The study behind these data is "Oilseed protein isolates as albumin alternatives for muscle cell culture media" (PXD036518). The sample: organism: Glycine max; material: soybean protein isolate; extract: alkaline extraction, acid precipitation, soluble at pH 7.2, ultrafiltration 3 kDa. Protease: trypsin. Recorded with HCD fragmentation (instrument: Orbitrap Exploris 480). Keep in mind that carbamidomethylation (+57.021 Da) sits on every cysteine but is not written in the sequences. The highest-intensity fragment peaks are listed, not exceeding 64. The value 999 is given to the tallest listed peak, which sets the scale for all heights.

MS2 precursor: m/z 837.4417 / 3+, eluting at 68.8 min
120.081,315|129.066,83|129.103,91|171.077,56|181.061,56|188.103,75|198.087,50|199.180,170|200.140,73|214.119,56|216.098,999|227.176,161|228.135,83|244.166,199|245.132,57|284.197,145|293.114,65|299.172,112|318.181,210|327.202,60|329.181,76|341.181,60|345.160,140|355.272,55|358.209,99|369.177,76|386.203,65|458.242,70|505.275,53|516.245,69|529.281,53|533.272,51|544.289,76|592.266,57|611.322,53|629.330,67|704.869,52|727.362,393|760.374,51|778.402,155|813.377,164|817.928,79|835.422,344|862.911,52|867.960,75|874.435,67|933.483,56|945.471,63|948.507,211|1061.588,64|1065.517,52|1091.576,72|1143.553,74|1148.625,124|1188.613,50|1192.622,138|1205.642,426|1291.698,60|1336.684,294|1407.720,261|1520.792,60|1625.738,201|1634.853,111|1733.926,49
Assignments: 120.08: imm(F), 129.10: y(1)-H2O, 188.10: a(2), 198.09: b(2)-H2O, 199.18: int(IL-CO), 200.14: int(NI-CO), 214.12: int(VN), 216.10: b(2), 227.18: int(IL), 228.14: int(NI), 244.17: y(2), 245.13: int(LM), 284.20: int(ILG), 299.17: int(NLA), 318.18: int(IGF), 327.20: int(VNL), 329.18: b(3), 341.18: y(5)^2+, 345.16: int(MVN), 358.21: y(3), 369.18: b(4)-NH3, 386.20: b(4), 458.24: int(LMVN), 505.28: a(5), 516.25: b(5)-NH3, 533.27: b(5), 544.29: y(4), 629.33: b(6)-NH3, 760.37: b(7)-NH3, 778.40: y(6), 817.93: y(15)^2+, 835.42: y(7), 948.51: y(8), 1061.59: y(9), 1091.58: y(20)^2+, 1148.63: y(10), 1188.61: y(11)-NH3, 1205.64: y(11), 1336.68: y(12), 1407.72: y(13), 1520.79: y(14), 1634.85: y(15), 1733.93: y(16)
Peptide call: TNIGFLMVNLAMGSILGPHWNPK (confident)
Elemental formula: C115H180N30O29S2 | Calculated mass: 2509.2974 Da | Precursor mass error: +2.3 ppm | Organism: Glycine max | Precursor neutral mass: 2509.303 Da | Order taken from the database: T1-N2, L6-M7, P22-K23